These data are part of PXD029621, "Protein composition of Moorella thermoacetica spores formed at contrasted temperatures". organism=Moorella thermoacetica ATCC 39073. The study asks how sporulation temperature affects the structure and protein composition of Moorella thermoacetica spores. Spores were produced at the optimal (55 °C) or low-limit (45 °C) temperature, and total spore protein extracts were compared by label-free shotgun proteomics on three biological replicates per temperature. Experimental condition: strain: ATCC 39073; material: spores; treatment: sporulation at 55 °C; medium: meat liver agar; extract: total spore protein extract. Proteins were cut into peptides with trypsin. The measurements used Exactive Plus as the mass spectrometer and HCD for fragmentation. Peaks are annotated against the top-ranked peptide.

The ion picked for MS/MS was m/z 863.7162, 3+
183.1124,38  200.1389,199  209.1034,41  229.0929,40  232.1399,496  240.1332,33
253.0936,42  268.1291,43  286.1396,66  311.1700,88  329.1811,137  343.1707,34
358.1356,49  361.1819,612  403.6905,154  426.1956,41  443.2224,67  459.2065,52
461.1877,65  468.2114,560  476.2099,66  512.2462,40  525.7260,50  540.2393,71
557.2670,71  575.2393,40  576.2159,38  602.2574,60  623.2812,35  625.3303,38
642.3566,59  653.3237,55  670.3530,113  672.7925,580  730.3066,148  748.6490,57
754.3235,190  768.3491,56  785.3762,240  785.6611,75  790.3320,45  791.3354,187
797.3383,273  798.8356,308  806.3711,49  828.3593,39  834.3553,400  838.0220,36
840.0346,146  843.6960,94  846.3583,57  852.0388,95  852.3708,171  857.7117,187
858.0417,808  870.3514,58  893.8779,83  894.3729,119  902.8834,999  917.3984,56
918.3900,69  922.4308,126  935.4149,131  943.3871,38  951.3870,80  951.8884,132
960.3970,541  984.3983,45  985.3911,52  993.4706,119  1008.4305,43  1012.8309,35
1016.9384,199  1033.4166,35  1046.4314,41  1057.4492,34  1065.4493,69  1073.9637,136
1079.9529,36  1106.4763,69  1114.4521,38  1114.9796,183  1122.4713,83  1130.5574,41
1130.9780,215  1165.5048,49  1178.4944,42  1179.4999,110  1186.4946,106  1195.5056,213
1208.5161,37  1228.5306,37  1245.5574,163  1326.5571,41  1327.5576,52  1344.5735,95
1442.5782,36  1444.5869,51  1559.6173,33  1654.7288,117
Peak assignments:
232.1399  y2
361.1819  y3
476.2099  y4
806.3711  y7
403.6905  y7(2+)
935.4149  y8
468.2114  y8(2+)
525.7260  y9(2+)
1344.5735  y11
672.7925  y11(2+)
730.3066  y12(2+)
798.8356  y13(2+)
834.3553  y14(2+)
902.8834  y15(2+)
960.3970  y16(2+)
1016.9384  y17(2+)
1073.9637  y18(2+)
1130.9780  y19(2+)
754.3235  y19(3+)
1195.5056  y20(2+)
797.3383  y20(3+)
840.0346  y21(3+)
200.1389  b2
329.1811  b3
443.2224  b4
557.2670  b5
670.3530  b6
785.3762  b7
922.4308  b8
993.4706  b9
1245.5574  b11
623.2812  b11(2+)
1654.7288  b14
1114.9796  b19(2+)
1179.4999  b20(2+)
343.1707  y3-H2O
917.3984  y8-H2O
918.3900  y8-NH3
459.2065  y8-H2O(2+)
1033.4166  y9-NH3
1326.5571  y11-H2O
1327.5576  y11-NH3
1442.5782  y12-NH3
893.8779  y15-H2O(2+)
894.3729  y15-NH3(2+)
951.3870  y16-H2O(2+)
951.8884  y16-NH3(2+)
1008.4305  y17-NH3(2+)
1065.4493  y18-NH3(2+)
1122.4713  y19-NH3(2+)
1186.4946  y20-H2O(2+)
183.1124  b2-NH3
311.1700  b3-H2O
426.1956  b4-NH3
540.2393  b5-NH3
653.3237  b6-NH3
768.3491  b7-NH3
1228.5306  b11-NH3
1106.4763  b19-NH3(2+)
642.3566  a6
857.7117  precursor-H2O(3+)
858.0417  precursor-NH3(3+)
209.1034  internal HA
229.0929  internal NN
253.0936  internal DH
358.1356  internal ENN
461.1877  internal DHAH
Possible identities:
* AKENNIDHAHDFFDESSRDEGR	99%
Elemental formula: C107H157N35O41 | Theoretical neutral mass: 2588.1276 Da